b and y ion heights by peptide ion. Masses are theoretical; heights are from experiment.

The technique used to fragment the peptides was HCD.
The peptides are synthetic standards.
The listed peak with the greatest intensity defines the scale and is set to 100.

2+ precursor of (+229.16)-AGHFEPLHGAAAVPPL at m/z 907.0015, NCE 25
229.15 14 y2
326.21 100 y3
425.28 2 y4
559.80 5 b8(2+)
588.31 4 b9(2+)
623.83 10 b10(2+)
642.36 2 b4
659.35 23 b11(2+)
659.86 19 y13(2+)
694.87 57 b12(2+)
744.40 42 b13(2+)
771.40 7 b5
792.93 2 b14(2+)
841.45 2 b15(2+)
981.54 3 b7
1118.59 2 b8
1317.69 1 b11
1388.73 7 b12
1487.80 23 b13

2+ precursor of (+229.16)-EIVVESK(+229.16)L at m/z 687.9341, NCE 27
359.21 85 b1
472.30 80 b2
489.36 12 y2
571.37 64 b3
576.39 51 y3
622.39 100 b7(2+)
670.43 37 b4
705.43 40 y4
799.48 29 b5
804.50 46 y5
886.51 4 b6
903.57 37 y6
1016.66 25 y7

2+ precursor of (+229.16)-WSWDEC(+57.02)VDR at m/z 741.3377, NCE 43
175.12 100 y1
290.15 8 y2
389.21 5 y3
416.25 24 b1
503.28 23 b2
549.24 10 y4
678.29 18 y5
689.36 3 b3
793.31 3 y6
804.39 35 b4
933.43 5 b5
1066.43 2 y8

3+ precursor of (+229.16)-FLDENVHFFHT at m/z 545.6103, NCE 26
120.07 30 y1
257.12 22 y2
344.66 21 y5(2+)
377.24 11 b1
404.19 15 y3
490.32 14 b2
515.74 16 y8(2+)
542.78 30 b7(2+)
551.26 38 y4
605.35 98 b3
616.32 33 b8(2+)
688.32 50 y5
689.85 22 b9(2+)
734.39 56 b4
848.44 100 b5
947.50 54 b6

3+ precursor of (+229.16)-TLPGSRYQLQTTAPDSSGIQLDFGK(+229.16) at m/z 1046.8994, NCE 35
331.22 65 b1
376.28 100 y1
433.30 38 y2
444.30 50 b2
566.82 8 b8(2+)
580.37 92 y3
687.39 19 b10(2+)
695.39 50 y4
737.91 15 b11(2+)
746.90 15 y12(2+)
788.44 46 b12(2+)
808.48 35 y5
823.96 50 b13(2+)
930.00 65 b15(2+)
936.54 42 y6
973.51 15 b16(2+)
1017.03 8 b17(2+)
1045.54 35 b18(2+)
1102.08 42 b19(2+)
1106.64 15 y8
1166.11 19 b20(2+)
1193.67 15 y9
1245.72 8 b9
1271.16 8 y21(2+)
1280.17 27 b22(2+)
1280.70 58 y10
1348.20 31 y23(2+)
1404.74 8 y24(2+)
1492.78 54 y12
1646.91 19 b13

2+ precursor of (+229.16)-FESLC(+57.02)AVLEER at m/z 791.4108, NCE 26
175.12 65 y1
304.16 100 y2
377.24 37 b1
433.20 8 y3
506.28 46 b2
546.29 9 y4
593.31 15 b3
706.40 27 b4
716.39 11 y6
866.43 15 b5
876.42 22 y7
937.47 32 b6
989.51 15 y8
1036.53 48 b7
1076.54 53 y9
1149.62 40 b8
1205.58 39 y10
1278.66 82 b9
1407.70 54 b10

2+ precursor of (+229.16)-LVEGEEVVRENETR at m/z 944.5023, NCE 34
175.12 32 y1
276.17 100 y2
343.25 46 b1
405.21 5 y3
442.32 23 b2
501.77 4 y8(2+)
519.25 23 y4
566.29 6 y9(2+)
571.37 40 b3
620.86 3 b9(2+)
628.39 6 b4
648.29 12 y5
659.32 46 y11(2+)
685.38 3 b10(2+)
723.84 3 y12(2+)
742.40 4 b11(2+)
757.43 21 b5
773.38 4 y13(2+)
806.92 9 b12(2+)
857.45 18 b13(2+)
886.47 24 b6
903.46 11 y7
985.54 15 b7
1002.53 8 y8
1084.61 7 b8
1131.58 5 y9
1240.71 4 b9
1317.64 8 y11
1369.75 4 b10
1612.84 12 b12
1713.89 3 b13

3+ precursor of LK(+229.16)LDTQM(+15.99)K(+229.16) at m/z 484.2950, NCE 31
236.18 3 b2(2+)
262.16 5 y2(2+)
292.72 1 b3(2+)
326.19 9 y3(2+)
350.23 14 b4(2+)
376.28 76 y1
376.71 11 y4(2+)
400.76 13 b5(2+)
464.79 4 b6(2+)
471.35 100 b2
490.77 2 y6(2+)
523.31 81 y2
538.30 2 b7(2+)
584.43 31 b3
651.37 24 y3
669.40 6 y7(2+)
699.46 63 b4
752.42 13 y4
800.51 16 b5
867.44 5 y5
928.57 4 b6

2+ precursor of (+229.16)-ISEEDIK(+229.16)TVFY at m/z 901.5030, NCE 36
329.15 4 y2
343.25 34 b1
430.29 11 b2
559.33 16 b3
637.37 42 b7(2+)
687.90 61 b8(2+)
737.43 54 b9(2+)
803.40 100 b5
810.97 32 b10(2+)
886.52 21 y5
916.48 26 b6
999.61 28 y6
1114.63 10 y7
1243.68 9 y8
1273.74 2 b7
1372.72 4 y9
1459.75 22 y10

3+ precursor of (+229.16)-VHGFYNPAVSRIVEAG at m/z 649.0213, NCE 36
147.08 14 y2
233.65 34 b2(2+)
262.16 63 b3(2+)
276.12 3 y3
329.24 29 b1
335.70 63 b4(2+)
417.23 29 b5(2+)
466.30 36 b2
474.25 80 b6(2+)
499.79 13 y10(2+)
522.78 17 b7(2+)
523.32 77 b3
558.30 2 b8(2+)
670.39 75 b4
729.40 9 b11(2+)
731.40 35 y7
785.94 5 b12(2+)
830.47 66 y8
833.45 20 b5
835.47 7 b13(2+)
899.99 8 b14(2+)
901.51 40 y9
947.49 38 b6
998.56 100 y10
1112.61 12 y11
1275.67 3 y12

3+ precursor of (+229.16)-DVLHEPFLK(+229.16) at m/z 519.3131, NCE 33
318.72 3 y3(2+)
345.20 8 b1
347.71 100 b4(2+)
367.24 57 y4(2+)
376.28 51 y1
412.23 76 b5(2+)
431.77 1 y5(2+)
444.27 21 b2
460.76 19 b6(2+)
489.36 63 y2
500.29 1 y6(2+)
534.29 6 b7(2+)
557.35 97 b3
636.43 34 y3
694.41 27 b4
733.48 95 y4
823.45 27 b5
862.52 5 y5

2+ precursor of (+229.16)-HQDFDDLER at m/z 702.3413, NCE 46
175.12 100 y1
304.16 10 y2
367.23 38 b1
379.20 1 b4(2+)
417.25 58 y3
436.71 5 b5(2+)
494.22 3 b6(2+)
495.29 10 b2
532.27 32 y4
610.31 28 b3
647.30 4 y5
757.38 2 b4
794.37 16 y6
872.41 8 b5
909.39 3 y7
987.44 13 b6
1037.45 2 y8